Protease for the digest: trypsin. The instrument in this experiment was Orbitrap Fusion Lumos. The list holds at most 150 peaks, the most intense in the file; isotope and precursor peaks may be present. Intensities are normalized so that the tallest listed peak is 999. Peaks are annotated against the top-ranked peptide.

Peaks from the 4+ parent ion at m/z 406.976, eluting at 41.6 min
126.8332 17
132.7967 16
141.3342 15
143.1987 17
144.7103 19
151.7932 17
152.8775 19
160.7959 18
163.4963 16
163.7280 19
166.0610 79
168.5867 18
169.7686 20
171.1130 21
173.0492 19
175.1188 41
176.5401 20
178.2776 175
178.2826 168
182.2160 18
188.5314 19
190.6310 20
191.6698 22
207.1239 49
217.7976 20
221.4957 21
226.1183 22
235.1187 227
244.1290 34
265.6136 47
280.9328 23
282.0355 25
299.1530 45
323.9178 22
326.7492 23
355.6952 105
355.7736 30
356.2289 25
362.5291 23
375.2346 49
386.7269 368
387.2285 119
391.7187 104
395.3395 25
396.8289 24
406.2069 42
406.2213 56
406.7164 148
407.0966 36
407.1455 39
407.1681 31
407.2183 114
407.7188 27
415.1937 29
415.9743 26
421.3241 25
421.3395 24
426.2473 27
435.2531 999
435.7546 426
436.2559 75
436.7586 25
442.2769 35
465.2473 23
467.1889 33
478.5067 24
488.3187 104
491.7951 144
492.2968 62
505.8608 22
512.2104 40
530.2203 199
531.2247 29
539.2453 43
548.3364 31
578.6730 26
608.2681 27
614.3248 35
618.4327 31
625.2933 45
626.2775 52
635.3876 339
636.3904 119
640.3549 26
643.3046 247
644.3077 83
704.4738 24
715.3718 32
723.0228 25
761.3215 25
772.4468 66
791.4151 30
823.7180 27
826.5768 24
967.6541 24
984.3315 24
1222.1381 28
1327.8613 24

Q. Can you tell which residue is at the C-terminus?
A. Arginine, written R.

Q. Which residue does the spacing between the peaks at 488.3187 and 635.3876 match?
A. The distance between the peaks is 147.0689, which fits the residue mass of phenylalanine (F), 147.0684.

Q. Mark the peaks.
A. 175.12 y1 +R, 375.23 y3 +TV, 488.32 y4 +I, 635.39 y5 +F, 772.45 y6 +H, 386.73 y6^2, 435.25 y7^2 +P, 491.80 y8^2 +L, 548.34 y9^2 +L, 244.13 b2 +DK, 415.19 b4 +NG, 530.22 b5 +D, 265.61 b5^2, 643.30 b6 +L, 426.25 y7-H2O^2, 226.12 b2-H2O, 512.21 b5-H2O, 625.29 b6-H2O, 626.28 b6-NH3, 207.12 internal PH-CO, 235.12 internal PH, 387.23 y6^2 iso1, 435.75 y7^2 iso1, 436.26 y7^2 iso2, 436.76 y7^2 iso3, 492.30 y8^2 iso1, 531.22 b5 iso1, 636.39 y5 iso1, 644.31 b6 iso1

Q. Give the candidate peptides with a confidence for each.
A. DKNGDLLPHFITVR
Posterior probability: 99%